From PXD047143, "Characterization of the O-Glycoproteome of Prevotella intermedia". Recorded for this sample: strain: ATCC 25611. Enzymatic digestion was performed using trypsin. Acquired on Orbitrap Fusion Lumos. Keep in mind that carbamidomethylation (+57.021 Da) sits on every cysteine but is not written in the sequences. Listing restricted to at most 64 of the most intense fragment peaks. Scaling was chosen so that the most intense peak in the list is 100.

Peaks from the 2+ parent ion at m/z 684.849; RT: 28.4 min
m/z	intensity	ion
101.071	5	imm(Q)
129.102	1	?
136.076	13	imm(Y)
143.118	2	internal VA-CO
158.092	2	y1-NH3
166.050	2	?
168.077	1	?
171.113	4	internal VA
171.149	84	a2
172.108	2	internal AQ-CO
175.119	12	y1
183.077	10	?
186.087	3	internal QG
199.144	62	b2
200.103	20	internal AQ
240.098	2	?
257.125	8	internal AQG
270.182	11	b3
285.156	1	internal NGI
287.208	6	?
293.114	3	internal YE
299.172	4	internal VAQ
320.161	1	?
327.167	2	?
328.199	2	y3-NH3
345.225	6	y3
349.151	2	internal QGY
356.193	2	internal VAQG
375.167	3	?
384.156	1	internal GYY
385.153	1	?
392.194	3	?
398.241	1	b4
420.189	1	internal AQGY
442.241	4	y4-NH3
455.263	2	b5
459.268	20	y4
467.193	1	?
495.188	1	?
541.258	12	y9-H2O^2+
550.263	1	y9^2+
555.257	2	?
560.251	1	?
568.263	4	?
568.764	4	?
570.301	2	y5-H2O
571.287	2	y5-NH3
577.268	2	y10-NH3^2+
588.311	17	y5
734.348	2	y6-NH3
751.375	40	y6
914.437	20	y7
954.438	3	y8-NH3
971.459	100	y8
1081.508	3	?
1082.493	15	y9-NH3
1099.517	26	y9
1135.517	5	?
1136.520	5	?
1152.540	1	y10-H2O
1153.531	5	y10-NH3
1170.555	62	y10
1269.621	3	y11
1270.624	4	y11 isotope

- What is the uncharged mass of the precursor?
  The expression (m/z − 1.00728) × 2 evaluates to 1367.683 Da.

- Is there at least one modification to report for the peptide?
  No, none to report.

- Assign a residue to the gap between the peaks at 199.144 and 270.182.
  The separation is 71.038, consistent with alanine (A) at residue mass 71.037.

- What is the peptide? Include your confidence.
  VVAQGYYENGIR 99%

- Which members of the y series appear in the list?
  y1, y3, y4, y5, y6, y7, y8, y9, y10 and y11.

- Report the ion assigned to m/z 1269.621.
  The peak at m/z 1269.621 is assigned to y11, which represents the last 11 residues (VAQGYYENGIR), charge 1+.

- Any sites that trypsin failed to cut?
  None.

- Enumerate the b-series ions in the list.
  b2, b3, b4 and b5.